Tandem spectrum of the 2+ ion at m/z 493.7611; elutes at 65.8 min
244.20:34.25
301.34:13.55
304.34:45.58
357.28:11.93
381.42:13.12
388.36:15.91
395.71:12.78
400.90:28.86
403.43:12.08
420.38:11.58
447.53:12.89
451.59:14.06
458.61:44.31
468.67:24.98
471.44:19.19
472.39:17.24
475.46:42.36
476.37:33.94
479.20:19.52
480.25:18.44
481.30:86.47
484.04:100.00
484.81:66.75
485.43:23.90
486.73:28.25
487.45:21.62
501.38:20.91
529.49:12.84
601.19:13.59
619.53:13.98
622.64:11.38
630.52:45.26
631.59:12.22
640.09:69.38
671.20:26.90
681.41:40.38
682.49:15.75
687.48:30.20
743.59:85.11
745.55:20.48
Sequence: AD(+57.02)IEISGPK 0.70
Measured neutral mass: 985.508 Da
Explained peaks: y2 or b2 244.20, y3 301.34, b3 357.28, y4 388.36, y8^2 458.61, y5 501.38, y6 630.52, y6+i 631.59, y7 743.59

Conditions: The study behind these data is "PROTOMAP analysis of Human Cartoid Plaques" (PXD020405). Sampled organism(s): Homo sapiens. Sample details: material: carotid atherosclerotic plaque tissue; clinical group: carotid atherosclerosis; method: SDS-PAGE in-gel tryptic digest, label-free LC-MS/MS; fraction: gel band 1. enzyme=trypsin. Precursor fragmentation: CID. Fragments were measured at unit resolution, so match them within 0.5 m/z.